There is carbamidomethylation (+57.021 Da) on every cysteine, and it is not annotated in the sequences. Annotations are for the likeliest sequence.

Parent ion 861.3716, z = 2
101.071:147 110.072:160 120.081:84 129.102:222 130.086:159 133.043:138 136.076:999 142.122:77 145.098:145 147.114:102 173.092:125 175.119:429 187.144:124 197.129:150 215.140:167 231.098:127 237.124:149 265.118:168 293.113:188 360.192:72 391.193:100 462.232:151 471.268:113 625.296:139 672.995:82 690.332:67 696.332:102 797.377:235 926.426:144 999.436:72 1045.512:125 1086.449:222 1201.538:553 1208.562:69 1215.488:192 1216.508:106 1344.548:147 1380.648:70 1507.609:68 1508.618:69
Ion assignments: 136.076 is imm(Y), 175.119 is y1, 797.377 is y7, 1086.449 is y9, 1215.488 is y10, 293.113 is internal YE, 265.118 is internal TY, 215.140 is b2, 462.232 is y4, 197.129 is b2-H2O, 237.124 is internal TY-CO, 1344.548 is y11, 145.098 is internal TA-CO, 926.426 is y8, 625.296 is y5, 133.043 is imm(C(cam)), 231.098 is internal ET, 173.092 is internal TA, 187.144 is a2, 696.332 is y6, 391.193 is y3, 360.192 is b3-H2O, 1508.618 is y12 M+1, 1507.609 is y12
Rank 1: ITYEECETAYATDR
P(correct): 99%
Backbone bonds with an ion: 11 of 13; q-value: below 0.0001; Taxon: Bordetella bronchiseptica; Residues the ladder does not order: I1-T2, T12-D13

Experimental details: The biological source of the sample is Bordetella bronchiseptica. Sample details: material: cells; medium: Stainer-Scholte medium. The peptides come from proteins digested with trypsin. MS instrument: Q Exactive.